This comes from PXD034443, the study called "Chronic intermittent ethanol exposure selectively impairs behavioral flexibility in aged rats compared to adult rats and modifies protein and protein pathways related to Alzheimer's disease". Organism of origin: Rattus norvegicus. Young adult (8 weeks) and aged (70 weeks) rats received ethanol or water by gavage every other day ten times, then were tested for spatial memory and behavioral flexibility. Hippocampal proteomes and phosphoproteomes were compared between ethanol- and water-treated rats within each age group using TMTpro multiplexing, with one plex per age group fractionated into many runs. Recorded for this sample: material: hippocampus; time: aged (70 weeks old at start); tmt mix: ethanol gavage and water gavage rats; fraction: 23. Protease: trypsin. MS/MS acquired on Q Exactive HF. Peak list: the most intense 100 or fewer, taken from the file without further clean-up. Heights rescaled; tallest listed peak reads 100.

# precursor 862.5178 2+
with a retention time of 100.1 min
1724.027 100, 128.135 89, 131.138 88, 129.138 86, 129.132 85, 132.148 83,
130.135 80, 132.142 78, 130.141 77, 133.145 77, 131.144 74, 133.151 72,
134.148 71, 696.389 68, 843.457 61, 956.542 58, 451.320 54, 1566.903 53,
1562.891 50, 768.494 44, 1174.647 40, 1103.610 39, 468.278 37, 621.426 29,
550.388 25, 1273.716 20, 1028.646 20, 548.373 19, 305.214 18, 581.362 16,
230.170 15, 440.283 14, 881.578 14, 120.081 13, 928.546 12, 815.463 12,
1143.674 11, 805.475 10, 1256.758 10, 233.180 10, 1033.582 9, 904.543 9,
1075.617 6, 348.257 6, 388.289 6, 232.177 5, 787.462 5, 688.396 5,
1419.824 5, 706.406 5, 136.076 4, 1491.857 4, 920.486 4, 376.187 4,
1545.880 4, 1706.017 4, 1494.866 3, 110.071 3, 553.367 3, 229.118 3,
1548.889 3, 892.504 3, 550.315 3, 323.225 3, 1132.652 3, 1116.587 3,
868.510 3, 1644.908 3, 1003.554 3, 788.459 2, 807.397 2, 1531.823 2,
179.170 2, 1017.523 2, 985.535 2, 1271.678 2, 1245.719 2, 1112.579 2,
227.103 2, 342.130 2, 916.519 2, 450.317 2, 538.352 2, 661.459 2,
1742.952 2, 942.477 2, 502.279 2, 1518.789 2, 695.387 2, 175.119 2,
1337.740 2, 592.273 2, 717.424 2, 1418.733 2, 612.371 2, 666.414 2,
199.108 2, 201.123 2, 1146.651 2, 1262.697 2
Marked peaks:
- y1 +K[+304.2071], 451.32
- y2 +V, 550.39
- y3 +A, 621.43
- y4 +F, 768.49
- y5 +I, 881.58
- y6 +F, 1028.65
- y7 +D, 1143.67
- y8 +L, 1256.76
- b1 +[+304.2071]-Y, 468.28
- b2 +L, 581.36
- b3 +D, 696.39
- b4 +F, 843.46
- b5 +I, 956.54
- b6 +F, 1103.61
- b7 +A, 1174.65
- b8 +V, 1273.72
- a1, 440.28
- a2, 553.37
- a4, 815.46
- a5, 928.55
- a6, 1075.62
- a7, 1146.65
- a8, 1245.72
- precursor, 1724.03
- int(LD-CO), 201.12
- int(LD), 229.12
- int(LDF), 376.19
- imm. F, 120.08
- imm. Y, 136.08
- whole tag, 305.21
- tag reporter, 128.14
- tag reporter, 129.13
- tag reporter, 129.14
- tag reporter, 130.14
- tag reporter, 130.14
- tag reporter, 131.14
- tag reporter, 131.14
- tag reporter, 132.14
- tag reporter, 132.15
- tag reporter, 133.15
- tag reporter, 133.15
- tag reporter, 134.15
Ranking:
  [+304.2071]-YLDFIFAVK[+304.2071], 99%
Error: +0.3 ppm
Matched intensity: 84%
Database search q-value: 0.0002
Protein: Lysosome-associated membrane glycoprotein 2 (Lamp2, P17046)
Precursor neutral mass: 1723.021 Da
Order not shown by the fragments: none